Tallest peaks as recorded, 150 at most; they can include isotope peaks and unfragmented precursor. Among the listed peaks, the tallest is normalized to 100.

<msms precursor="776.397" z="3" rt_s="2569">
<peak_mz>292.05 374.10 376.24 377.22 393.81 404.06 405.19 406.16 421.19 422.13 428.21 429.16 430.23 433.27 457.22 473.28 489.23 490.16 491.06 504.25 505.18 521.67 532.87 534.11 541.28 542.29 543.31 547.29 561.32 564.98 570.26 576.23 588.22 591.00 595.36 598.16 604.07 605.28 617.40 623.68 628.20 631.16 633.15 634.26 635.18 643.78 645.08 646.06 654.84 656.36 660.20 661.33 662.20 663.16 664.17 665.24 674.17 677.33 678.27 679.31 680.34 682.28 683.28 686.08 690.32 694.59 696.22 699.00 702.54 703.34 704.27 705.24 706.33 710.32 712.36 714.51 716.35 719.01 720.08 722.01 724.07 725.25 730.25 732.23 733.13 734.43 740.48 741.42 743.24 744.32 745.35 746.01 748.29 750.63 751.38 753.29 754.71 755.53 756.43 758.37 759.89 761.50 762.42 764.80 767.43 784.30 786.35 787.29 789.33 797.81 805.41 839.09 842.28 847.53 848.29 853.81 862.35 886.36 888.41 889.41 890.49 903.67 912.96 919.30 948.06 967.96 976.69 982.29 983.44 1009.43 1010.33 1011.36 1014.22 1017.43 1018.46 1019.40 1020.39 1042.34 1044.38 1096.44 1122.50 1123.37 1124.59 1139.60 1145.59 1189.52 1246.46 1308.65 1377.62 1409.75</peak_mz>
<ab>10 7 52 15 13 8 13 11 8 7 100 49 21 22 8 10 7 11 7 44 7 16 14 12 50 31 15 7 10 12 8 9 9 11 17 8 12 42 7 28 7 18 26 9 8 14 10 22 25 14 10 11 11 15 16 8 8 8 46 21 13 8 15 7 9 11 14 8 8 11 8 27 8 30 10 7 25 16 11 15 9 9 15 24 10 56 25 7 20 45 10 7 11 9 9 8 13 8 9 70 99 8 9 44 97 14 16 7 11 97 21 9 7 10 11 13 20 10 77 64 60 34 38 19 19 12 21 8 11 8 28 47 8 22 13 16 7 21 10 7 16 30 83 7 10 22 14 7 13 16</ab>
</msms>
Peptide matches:
#1 [TMT6plex]-SGYQGETDLNDAITEAGK[TMT6plex] (prob. 90%)
PTMs: a TMT 6/10/11-plex tag on the N-terminus and a TMT 6/10/11-plex tag on K18
Matched intensity: 17%
Backbone bonds with an ion: 10 of 17
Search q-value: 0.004
Protein: Sorting nexin-9 (SNX9, Q9Y5X1)
Species: Homo sapiens
Fragment matches: 374.10 b2, 376.24 y1, 377.22 y1 isotope, 433.27 y2, 504.25 y3, 505.18 y3 isotope, 591.00 b9^2+, 631.16 y10^2+, 633.15 y4, 634.26 y4 isotope, 705.24 b11^2+ or b5-NH3, 734.43 y5, 797.81 b13^2+, 847.53 y6, 903.67 b15-H2O^2+, 948.06 b16^2+, 976.69 b17^2+, 1409.75 b11

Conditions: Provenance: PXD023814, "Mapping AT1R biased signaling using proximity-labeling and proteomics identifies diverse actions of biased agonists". The specimen is from Homo sapiens. Proteolytic enzyme: trypsin. The spectra were recorded with CID fragmentation. Fragment masses are of low resolution, good to about 0.5 m/z.